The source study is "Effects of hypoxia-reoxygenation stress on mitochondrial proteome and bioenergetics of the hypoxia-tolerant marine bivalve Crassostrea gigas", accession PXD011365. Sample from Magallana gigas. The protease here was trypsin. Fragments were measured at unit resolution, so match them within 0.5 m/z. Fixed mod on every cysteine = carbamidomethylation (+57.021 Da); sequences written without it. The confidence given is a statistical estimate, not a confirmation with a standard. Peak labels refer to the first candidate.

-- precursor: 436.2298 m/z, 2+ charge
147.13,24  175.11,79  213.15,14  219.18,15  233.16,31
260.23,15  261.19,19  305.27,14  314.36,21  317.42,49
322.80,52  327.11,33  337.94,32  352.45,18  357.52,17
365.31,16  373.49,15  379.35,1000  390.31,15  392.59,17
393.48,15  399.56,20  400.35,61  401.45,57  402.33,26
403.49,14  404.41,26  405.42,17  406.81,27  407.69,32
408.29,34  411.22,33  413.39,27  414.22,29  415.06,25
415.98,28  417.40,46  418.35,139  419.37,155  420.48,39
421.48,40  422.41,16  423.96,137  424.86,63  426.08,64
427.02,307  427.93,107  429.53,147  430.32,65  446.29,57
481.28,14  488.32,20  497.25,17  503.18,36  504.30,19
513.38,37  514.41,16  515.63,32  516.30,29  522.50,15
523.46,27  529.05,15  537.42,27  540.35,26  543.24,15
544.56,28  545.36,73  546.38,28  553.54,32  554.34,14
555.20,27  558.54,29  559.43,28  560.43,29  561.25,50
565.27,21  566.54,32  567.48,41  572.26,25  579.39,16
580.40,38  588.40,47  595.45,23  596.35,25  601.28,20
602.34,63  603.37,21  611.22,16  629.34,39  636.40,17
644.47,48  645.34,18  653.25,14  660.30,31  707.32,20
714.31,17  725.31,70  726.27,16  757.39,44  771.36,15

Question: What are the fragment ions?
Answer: y1 at 147.13 | b4 at 327.11 | y7++ at 379.35 | precursor-H2O++ at 427.02 | y4 at 446.29 | y5 at 545.36 | y5 iso1 at 546.38 | b6 at 555.20 | y6 at 660.30 | b8-H2O at 707.32 | b8 at 725.31 | b8 iso1 at 726.27 | y7 at 757.39

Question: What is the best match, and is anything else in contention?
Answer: GGPDVEGIK
Match confidence: very strong, 99%
Other candidates: none close

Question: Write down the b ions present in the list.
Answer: b4, b6 and b8.

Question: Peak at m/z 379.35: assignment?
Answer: The peak at m/z 379.35 is y7++: the last 7 residues (PDVEGIK), charge 2+.

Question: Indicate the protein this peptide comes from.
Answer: Dehydrogenase/reductase SDR family member 13 (CGI_10014220, K1QSX2), residues 382 to 390 (other genes whose proteins hold it: 2).

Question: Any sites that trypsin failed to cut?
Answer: No.